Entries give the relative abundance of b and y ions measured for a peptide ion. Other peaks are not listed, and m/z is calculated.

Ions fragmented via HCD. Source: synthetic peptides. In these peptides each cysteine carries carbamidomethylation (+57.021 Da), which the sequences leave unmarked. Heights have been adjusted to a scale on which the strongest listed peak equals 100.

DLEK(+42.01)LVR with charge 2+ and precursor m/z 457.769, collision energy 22
175.12/22 (y1)
229.12/44 (b2)
274.19/26 (y2)
279.19/2 (y4²⁺)
343.71/27 (y5²⁺)
358.16/11 (b3)
387.27/26 (y3)
400.26/13 (y6²⁺)
528.27/13 (b4)
557.38/48 (y4)
641.35/10 (b5)
686.42/100 (y5)
740.42/6 (b6)

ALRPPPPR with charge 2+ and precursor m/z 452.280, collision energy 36
175.12/29 (y1)
185.13/11 (b2)
219.64/7 (b4²⁺)
233.64/6 (y4²⁺)
268.17/16 (b5²⁺)
272.17/4 (y2)
282.17/21 (y5²⁺)
316.70/6 (b6²⁺)
341.23/47 (b3)
360.22/4 (y6²⁺)
369.22/14 (y3)
438.28/17 (b4)
466.28/26 (y4)
535.34/1 (b5)
563.33/100 (y5)
632.39/2 (b6)
729.44/6 (b7)

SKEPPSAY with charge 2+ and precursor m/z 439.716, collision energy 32
182.08/100 (y1)
216.13/16 (b2)
253.12/17 (y2)
345.18/12 (b3)
437.20/12 (y4)
442.23/7 (b4)
534.26/25 (y5)
626.31/12 (b6)
697.35/22 (b7)

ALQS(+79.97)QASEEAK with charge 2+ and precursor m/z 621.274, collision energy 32
147.11/34 (y1)
185.13/43 (b2)
218.15/61 (y2)
313.19/16 (b3)
347.19/32 (y3)
476.24/28 (y4)
529.21/20 (y9²⁺)
563.27/100 (y5)
585.76/9 (y10²⁺)
634.30/97 (y6)
762.36/25 (y7)
929.36/55 (y8)

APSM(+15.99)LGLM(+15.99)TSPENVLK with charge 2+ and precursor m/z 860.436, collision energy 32
147.11/37 (y1)
169.10/31 (b2)
256.13/16 (b3)
260.20/55 (y2)
359.27/14 (y3)
403.16/61 (b4)
473.31/28 (y4)
516.25/39 (b5)
573.27/12 (b6)
602.35/5 (y5)
659.36/8 (y12²⁺)
686.35/27 (b7)
699.40/96 (y6)
776.39/4 (y14²⁺)
786.44/47 (y7)
824.92/29 (y15²⁺)
833.39/10 (b8)
887.48/63 (y8)
934.44/7 (b9)
1021.47/28 (b10)
1034.52/50 (y9)
1147.60/32 (y10)
1204.62/100 (y11)
1247.56/10 (b12)
1317.71/38 (y12)
1361.61/11 (b13)
1460.68/4 (b14)
1551.78/10 (y14)

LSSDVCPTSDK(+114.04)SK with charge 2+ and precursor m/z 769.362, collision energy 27
201.12/7 (b2)
234.14/3 (y2)
403.18/14 (b4)
476.28/6 (y3)
502.25/16 (b5)
518.74/9 (y8²⁺)
662.28/10 (b6)
669.30/8 (y11²⁺)
678.34/7 (y5)
712.82/6 (y12²⁺)
779.39/5 (y6)
876.44/100 (y7)
1036.47/64 (y8)
1135.54/10 (y9)
1250.57/3 (y10)
1337.60/4 (y11)

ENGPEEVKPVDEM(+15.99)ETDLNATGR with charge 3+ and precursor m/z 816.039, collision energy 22
232.14/21 (y2)
244.09/21 (b2)
301.11/7 (b3)
333.19/29 (y3)
404.23/29 (y4)
424.22/7 (y8²⁺)
518.27/64 (y5)
562.26/29 (y10²⁺)
626.78/14 (y11²⁺)
631.35/43 (y6)
684.29/14 (y12²⁺)
735.82/7 (b13²⁺)
746.38/64 (y7)
755.32/14 (b7)
782.35/57 (y14²⁺)
800.35/21 (b14²⁺)
846.40/79 (y15²⁺)
847.43/100 (y8)
850.87/7 (b15²⁺)
895.93/43 (y16²⁺)
908.38/14 (b16²⁺)
960.45/29 (y17²⁺)
976.47/43 (y9)
1073.50/29 (y19²⁺)
1102.01/50 (y20²⁺)
1123.50/7 (y10)

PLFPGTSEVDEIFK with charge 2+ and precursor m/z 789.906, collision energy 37
147.11/7 (y1)
211.14/100 (b2)
294.18/16 (y2)
358.21/10 (b3)
407.27/5 (y3)
455.27/1 (b4)
536.31/8 (y4)
611.30/11 (y11²⁺)
651.33/9 (y5)
684.84/3 (y12²⁺)
750.40/6 (y6)
879.45/3 (y7)
966.48/7 (y8)
1067.53/5 (y9)
1124.55/12 (y10)
1221.60/29 (y11)
1368.67/3 (y12)